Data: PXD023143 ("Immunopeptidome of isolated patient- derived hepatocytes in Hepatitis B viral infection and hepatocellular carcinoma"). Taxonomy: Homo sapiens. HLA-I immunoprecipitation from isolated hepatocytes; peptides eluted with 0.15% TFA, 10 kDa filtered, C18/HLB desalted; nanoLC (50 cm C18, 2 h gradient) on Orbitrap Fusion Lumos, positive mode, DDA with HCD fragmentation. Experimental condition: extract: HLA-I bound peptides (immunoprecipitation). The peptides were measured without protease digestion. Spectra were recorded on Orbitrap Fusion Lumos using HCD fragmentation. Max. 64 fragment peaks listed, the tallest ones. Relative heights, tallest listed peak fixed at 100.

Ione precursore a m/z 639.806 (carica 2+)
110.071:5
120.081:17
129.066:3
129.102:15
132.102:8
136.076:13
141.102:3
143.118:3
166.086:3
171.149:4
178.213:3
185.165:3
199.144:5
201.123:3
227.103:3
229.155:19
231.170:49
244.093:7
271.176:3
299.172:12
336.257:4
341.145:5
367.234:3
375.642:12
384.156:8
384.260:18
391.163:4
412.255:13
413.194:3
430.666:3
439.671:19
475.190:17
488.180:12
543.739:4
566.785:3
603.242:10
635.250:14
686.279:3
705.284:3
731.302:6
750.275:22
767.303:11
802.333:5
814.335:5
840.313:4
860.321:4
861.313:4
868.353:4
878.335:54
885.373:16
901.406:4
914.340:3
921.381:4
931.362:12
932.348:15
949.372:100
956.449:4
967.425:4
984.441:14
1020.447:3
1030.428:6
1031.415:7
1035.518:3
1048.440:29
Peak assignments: 949.372 b8, 878.335 b7, 231.170 y2, 1048.440 b9, 750.275 b6, 120.081 immonium F, 885.373 b8-CH4SO, 932.348 b8-NH3, 984.441 b9-CH4SO, 635.250 b5, 931.362 b8-H2O, 488.180 b4, 299.172 QAV internal, 603.242 PDQFD internal, 132.102 y1, 244.093 DQ internal, 1031.415 b9-NH3, 1030.428 b9-H2O, 731.302 PDQFDQ internal, 341.145 PDQ internal, 199.144 VV internal, 814.335 b7-CH4SO, 921.381 a8, 171.149 VV-CO internal, 860.321 b7-H2O, 391.163 DQF internal, 861.313 b7-NH3, 1020.447 a9, 686.279 b6-CH4SO
Rank 1: M[+15.9949]PDQFDQAVVL
How sure: confident, 98%
Mods: oxidation on M1; Chemical formula: C56H87N13O19S; Bonds covered: 7 of 10; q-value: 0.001; From protein: Unconventional myosin-X (MYO10, Q9HD67); Organism: Homo sapiens; Precursor neutral mass: 1277.597 Da